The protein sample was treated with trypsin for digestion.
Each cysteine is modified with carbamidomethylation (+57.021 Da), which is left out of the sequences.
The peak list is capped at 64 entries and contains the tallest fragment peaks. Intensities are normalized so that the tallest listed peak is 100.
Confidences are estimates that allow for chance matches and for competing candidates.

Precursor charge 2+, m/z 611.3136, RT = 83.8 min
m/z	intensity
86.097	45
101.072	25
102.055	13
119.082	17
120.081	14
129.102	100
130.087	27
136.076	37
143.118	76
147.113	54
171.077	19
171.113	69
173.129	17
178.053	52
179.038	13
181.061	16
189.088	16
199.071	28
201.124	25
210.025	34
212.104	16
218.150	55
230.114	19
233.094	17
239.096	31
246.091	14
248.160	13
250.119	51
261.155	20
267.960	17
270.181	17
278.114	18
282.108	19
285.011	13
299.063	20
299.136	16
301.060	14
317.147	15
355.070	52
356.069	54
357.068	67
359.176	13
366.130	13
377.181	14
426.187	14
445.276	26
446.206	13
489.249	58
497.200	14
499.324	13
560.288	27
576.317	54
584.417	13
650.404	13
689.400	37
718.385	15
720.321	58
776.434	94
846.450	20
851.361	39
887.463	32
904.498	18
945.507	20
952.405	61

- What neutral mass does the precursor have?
  1220.613 Da, from (m/z − 1.00728) × 2.

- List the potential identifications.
  ESTQSLMNIAK
Est. probability: 99%

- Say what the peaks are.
  L/I immonium = 86.097, Q immonium = 101.072, a1 = 102.055, y1-H2O = 129.102, y1-NH3 = 130.087, y1 = 147.113, a2 = 189.088, b2-H2O = 199.071, y2-NH3 = 201.124, y2 = 218.150, internal STQ-H2O = 299.136, internal STQ = 317.147, internal LMN = 359.176, y4 = 445.276, internal SLMN = 446.206, y5 = 576.317, y6 = 689.400, y7 = 776.434, y8-NH3 = 887.463, y8 = 904.498
Probable second peptide in the scan: GIVTMCAPMGGK (2+, m/z 611.29): b2 = 171.113, y3 = 261.155, b3 = 270.181, y5 = 489.249, y6 = 560.288, y7 = 720.321, y8 = 851.361, y9 = 952.405